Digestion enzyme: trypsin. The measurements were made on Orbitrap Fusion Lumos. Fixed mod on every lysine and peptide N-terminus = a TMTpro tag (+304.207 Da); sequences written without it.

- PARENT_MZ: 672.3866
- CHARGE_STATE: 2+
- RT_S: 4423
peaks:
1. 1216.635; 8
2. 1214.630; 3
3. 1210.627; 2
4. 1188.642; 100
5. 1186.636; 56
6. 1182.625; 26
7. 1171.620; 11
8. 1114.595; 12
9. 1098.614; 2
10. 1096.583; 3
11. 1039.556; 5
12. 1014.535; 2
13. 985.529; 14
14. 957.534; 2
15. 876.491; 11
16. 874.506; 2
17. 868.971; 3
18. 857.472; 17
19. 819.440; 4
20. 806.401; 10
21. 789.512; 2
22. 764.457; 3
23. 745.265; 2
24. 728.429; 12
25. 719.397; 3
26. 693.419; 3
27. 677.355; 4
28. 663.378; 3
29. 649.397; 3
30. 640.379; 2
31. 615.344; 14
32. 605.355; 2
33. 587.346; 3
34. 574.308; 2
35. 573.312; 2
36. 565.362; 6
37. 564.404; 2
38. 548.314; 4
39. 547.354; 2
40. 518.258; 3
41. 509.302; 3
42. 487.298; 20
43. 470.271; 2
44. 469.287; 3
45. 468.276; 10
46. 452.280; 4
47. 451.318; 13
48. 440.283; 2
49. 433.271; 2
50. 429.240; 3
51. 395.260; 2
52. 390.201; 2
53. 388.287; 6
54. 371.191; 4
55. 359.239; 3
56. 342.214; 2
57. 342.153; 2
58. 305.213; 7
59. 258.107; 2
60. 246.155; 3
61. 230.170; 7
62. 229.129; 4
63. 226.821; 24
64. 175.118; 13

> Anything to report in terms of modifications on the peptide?
Modifications to report: none.

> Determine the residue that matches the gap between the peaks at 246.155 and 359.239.
gap=113.084; residue=leucine or isoleucine (L/I); residue mass=113.084

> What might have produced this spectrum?
YFIEQIAR
Est. probability: 0.99

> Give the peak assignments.
y1	175.118
y2-NH3	229.129
y2	246.155
intact tag	305.213
y3-NH3	342.214
y3	359.239
IEQ internal	371.191
FIE internal	390.201
a1	440.283
b1	468.276
y4-H2O	469.287
y4-NH3	470.271
y4	487.298
FIEQ internal	518.258
a2	587.346
b2	615.344
precursor-H2O^2	663.378
b3	728.429
b4	857.472
y7	876.491
a5	957.534
b5	985.529
b6	1098.614

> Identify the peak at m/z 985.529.
It is b5 at m/z 985.529: the first 5 residues (YFIEQ), charge 1+.

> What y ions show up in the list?
y1, y2, y3, y4 and y7.

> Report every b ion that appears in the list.
b1, b2, b3, b4, b5 and b6.